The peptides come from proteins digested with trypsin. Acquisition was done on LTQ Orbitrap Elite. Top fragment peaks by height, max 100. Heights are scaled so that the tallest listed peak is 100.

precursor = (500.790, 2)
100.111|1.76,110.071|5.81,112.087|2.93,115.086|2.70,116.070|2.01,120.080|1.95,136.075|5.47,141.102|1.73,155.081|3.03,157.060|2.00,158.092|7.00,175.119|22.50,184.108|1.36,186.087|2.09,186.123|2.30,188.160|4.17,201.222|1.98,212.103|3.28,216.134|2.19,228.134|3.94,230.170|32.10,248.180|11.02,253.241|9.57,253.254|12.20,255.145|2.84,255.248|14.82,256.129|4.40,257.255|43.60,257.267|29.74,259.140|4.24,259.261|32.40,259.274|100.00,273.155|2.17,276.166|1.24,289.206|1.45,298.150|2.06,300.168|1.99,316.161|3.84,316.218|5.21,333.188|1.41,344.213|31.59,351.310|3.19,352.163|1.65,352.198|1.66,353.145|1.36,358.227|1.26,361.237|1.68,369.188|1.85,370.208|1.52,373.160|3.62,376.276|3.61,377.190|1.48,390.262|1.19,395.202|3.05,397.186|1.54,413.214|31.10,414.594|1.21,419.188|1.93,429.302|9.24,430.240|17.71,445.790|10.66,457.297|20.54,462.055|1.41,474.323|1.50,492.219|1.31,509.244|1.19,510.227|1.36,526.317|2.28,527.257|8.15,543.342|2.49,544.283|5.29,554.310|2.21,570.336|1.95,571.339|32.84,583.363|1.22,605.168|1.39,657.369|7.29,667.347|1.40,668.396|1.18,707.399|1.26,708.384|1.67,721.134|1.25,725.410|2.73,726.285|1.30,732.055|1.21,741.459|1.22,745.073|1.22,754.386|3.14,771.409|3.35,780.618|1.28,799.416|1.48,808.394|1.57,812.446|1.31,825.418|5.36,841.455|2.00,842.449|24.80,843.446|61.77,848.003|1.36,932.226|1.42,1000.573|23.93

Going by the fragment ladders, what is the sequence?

Precursor at m/z 500.790 and 2+, hence neutral mass 999.565 Da.

The y series goes from the C-terminus, and its starting value is water plus a proton (19.018):
y1 175.119: +156.101 = R
y2 276.166: +101.047 = T
y3 333.188: +57.022 = G
y4 430.240: +97.052 = P
y5 544.283: +114.043 = N
y6 657.369: +113.086 = L/I
Final y -> MH+: 343.20 = N with the terminal +229.16

b series (read from the N-terminus; start 1.007, a proton):
b1 344.213: +343.206 = N with the terminal +229.16
b2 457.297: +113.084 = L/I
b3 571.339: +114.042 = N
b4 668.396: +97.057 = P
b5 725.410: +57.014 = G
Gap between the last b ion and the whole peptide (MH+, less water): 257.15 = a gap consistent with R + T

(+229.16)-NINPGTR, calculated mass 999.566 Da, is the peptide that was matched. Note that the steps do not separate L from I.

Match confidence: confident
Fragment matches: y1+ at 175.119, y2+ at 276.166, y3+ at 333.188, y4+ at 430.240, y5+ at 544.283, y6+ at 657.369, b1+ at 344.213, b2+ at 457.297, b3+ at 571.339, b4+ at 668.396, b5+ at 725.410, y1-NH3+ at 158.092, y2-NH3+ at 259.140, y3-NH3+ at 316.161, y4-NH3+ at 413.214, y5-NH3+ at 527.257, b3-NH3+ at 554.310, b5-H2O+ at 707.399, b5-NH3+ at 708.384, a1+ at 316.218, a2+ at 429.302, a3+ at 543.342, parent+ at 1000.573, int(PGT) at 256.129, immonium R-NH3 at 112.087, whole tag at 230.170